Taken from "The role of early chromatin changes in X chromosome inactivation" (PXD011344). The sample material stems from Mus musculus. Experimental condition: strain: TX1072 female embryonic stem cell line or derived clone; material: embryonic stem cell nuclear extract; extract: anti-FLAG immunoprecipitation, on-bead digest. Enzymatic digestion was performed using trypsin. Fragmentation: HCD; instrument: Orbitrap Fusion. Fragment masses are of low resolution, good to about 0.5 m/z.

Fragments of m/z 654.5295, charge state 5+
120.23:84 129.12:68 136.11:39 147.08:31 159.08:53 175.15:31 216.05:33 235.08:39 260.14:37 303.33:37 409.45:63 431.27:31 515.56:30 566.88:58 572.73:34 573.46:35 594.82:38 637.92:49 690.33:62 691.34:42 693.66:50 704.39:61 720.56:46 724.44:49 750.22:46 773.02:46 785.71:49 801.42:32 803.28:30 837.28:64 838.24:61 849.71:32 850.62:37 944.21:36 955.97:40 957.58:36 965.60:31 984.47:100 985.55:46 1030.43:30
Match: SQGADKDLAAKEIQDKLDQMVFFWEDIK
Assignment confidence: 0.90
Modifications: none
Chemical formula: C146H226N36O47S
Calculated monoisotopic mass: 3267.6122 Da
Matched intensity: 36%
Bond coverage: 8 of 27
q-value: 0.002
Protein match: Microtubule-actin cross-linking factor 1, isoforms 6/7 (Macf1, Q69ZZ9)
Neutral mass: 3267.611 Da
Order taken from the database: S1-Q2, G3-A10, K11-V21, W24-E25
Annotation: y1 at 147.08, y2 at 260.14, y5 at 690.33, y6 at 837.28, y7 at 984.47, b2 at 216.05, b10 at 957.58, b25^3 at 965.60, y1-H2O at 129.12, immonium F at 120.23, immonium W at 159.08, y7 iso1 at 985.55